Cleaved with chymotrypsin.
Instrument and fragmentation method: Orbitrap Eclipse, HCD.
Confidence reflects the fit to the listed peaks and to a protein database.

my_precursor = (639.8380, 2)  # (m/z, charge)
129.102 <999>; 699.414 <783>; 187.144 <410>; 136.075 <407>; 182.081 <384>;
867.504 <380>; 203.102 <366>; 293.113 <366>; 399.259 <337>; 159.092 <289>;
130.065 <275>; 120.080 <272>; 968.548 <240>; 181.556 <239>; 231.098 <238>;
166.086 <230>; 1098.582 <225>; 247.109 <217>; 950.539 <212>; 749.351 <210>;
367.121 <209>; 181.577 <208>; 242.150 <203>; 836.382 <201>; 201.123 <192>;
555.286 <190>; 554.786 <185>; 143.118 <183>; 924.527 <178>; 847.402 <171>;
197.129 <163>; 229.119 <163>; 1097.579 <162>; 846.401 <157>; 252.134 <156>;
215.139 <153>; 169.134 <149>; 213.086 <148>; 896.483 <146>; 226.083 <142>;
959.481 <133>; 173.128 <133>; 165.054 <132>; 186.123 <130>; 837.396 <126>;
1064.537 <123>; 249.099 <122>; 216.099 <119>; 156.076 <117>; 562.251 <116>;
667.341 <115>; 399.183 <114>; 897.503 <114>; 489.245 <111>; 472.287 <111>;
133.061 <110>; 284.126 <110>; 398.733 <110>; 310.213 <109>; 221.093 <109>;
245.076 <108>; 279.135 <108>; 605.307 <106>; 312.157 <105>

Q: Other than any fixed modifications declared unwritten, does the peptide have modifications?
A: No, there is none to report.

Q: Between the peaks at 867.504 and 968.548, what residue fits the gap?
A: The spacing of 101.044 matches threonine (T), whose residue mass is 101.048.

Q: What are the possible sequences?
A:
1. TITRLNPATEY [99%]

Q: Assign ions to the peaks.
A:
  136.075 imm Y
  182.081 y1
  187.144 a2
  197.129 b2-H2O
  215.139 b2
  293.113 y2-H2O
  398.733 b7++
  472.287 b4
  562.251 y5-H2O
  699.414 b6
  867.504 b8
  950.539 b9-H2O
  968.548 b9
  1064.537 y9